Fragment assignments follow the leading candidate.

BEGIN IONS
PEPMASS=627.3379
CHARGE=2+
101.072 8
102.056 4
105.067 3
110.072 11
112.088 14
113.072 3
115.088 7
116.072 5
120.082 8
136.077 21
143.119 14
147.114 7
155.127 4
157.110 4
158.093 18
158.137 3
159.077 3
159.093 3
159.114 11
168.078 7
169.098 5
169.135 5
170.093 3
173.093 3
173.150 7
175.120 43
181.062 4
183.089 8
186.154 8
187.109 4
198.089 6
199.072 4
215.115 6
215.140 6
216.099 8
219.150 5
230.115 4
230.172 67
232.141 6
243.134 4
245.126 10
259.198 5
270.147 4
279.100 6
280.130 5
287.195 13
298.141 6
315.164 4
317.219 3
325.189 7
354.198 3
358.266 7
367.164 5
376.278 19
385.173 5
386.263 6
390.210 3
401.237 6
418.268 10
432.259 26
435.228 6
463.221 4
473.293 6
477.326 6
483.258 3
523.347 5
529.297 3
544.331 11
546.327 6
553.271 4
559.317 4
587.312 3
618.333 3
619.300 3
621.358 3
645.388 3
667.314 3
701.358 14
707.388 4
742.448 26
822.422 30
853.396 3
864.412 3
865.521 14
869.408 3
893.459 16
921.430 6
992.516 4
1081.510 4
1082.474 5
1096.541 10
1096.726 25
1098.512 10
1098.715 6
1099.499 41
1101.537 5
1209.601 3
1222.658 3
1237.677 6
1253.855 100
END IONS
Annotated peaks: [(175.120, "y1 +R"), (432.259, "y4 +AVS"), (287.195, "b1 +[+229.1629]-G"), (386.263, "b2 +V"), (473.293, "b3 +S"), (544.331, "b4 +A"), (707.388, "b5 +Y"), (822.422, "b6 +D"), (893.459, "b7 +A"), (992.516, "b8 +V"), (157.110, "y1-H2O"), (158.093, "y1-NH3"), (245.126, "y2-NH3"), (259.198, "a1"), (358.266, "a2"), (618.333, "p-H2O^2"), (112.088, "immonium R-NH3"), (136.077, "immonium Y"), (230.172, "cleaved tag")]
Top hit: [+229.1629]-GVSAYDAVSR [0.99]
Modifications: a TMT 6/10/11-plex tag on the N-terminus
Elemental formula: C51[13C]4H89N14[15N]O18
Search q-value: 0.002
Precursor neutral mass: 1252.661 Da

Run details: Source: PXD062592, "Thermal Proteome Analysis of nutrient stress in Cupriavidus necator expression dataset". Sample: Cupriavidus necator H16. Sample conditions: strain: H16; material: cells. The peptides come from proteins digested with trypsin. Instrument: Q Exactive. Charge deconvolution was applied to those fragments whose charge was readable.